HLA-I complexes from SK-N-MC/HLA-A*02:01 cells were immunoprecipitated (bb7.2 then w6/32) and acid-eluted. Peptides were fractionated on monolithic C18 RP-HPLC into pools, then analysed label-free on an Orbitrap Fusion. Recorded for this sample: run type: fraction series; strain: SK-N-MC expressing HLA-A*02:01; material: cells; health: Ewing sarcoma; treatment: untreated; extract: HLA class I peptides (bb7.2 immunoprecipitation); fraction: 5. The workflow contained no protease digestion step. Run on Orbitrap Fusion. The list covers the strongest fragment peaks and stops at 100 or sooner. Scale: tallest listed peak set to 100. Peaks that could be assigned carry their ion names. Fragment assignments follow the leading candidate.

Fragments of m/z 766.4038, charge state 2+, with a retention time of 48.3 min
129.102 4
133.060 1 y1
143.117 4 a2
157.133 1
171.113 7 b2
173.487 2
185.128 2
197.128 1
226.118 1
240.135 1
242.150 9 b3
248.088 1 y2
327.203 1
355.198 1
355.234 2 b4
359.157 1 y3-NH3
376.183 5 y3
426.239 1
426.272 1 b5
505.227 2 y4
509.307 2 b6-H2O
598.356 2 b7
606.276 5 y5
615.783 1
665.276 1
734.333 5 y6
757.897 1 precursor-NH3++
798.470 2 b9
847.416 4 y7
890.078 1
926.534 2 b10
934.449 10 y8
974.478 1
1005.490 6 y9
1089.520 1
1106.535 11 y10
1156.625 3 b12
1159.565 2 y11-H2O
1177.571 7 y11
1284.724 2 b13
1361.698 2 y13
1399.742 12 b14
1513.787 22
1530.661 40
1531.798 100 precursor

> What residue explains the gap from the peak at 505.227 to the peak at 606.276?
The interval measures 101.049 and matches threonine (T), residue mass 101.048.

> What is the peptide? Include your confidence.
AVALATASLQTEKDN
Match confidence: 99%

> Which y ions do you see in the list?
y1, y2, y3, y4, y5, y6, y7, y8, y9, y10, y11 and y13.

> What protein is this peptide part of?
GA-binding protein alpha chain (GABPA, Q06546), residues 440 to 454.